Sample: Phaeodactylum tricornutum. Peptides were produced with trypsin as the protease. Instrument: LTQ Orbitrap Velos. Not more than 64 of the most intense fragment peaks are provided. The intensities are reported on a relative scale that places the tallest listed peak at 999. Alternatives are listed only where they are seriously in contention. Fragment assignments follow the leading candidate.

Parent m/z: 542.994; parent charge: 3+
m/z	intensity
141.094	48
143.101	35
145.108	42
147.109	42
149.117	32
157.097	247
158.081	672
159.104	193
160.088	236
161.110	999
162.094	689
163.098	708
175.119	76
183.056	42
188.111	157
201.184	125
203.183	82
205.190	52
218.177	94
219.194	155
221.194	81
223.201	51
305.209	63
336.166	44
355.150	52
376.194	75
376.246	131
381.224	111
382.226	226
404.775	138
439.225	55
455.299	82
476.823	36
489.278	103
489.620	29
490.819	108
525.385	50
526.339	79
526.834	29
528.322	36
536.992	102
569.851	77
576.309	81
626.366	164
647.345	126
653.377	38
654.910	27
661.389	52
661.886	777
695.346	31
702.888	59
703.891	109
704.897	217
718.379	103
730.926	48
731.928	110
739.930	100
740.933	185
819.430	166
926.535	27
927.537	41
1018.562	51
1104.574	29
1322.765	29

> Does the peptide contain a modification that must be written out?
Yes - an iTRAQ 8-plex tag on the N-terminus and an iTRAQ 8-plex tag on K2.

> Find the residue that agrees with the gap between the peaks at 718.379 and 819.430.
Gap: 101.051 | Match: threonine (T) | Residue mass: 101.048

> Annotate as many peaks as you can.
y1 +R = 175.119; y3 2+ +SG = 160.088; y4 +G = 376.194; y5 +L = 489.278; y6 +S = 576.309; y7 +A = 647.345; y8 +A = 718.379; y9 +T = 819.430; y10 2+ +K(+304.21) = 626.366; b1 +(+304.21)-A = 376.246; b2 2+ +K(+304.21) = 404.775; b3 2+ +T = 455.299; b4 2+ +A = 490.819; b5 2+ +A = 526.339; b6 2+ +S = 569.851; b8 2+ +LG = 654.910; parent-H2O 3+ = 536.992; cleaved tag = 305.209

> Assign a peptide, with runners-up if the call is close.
{"(+304.21)-AK(+304.21)TAASLGSGR": "99%"}

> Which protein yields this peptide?
Uncharacterized protein (PHATR_46710, B5Y3J4), residues 324 to 334.

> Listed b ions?
b1, b2, b3, b4, b5, b6 and b8.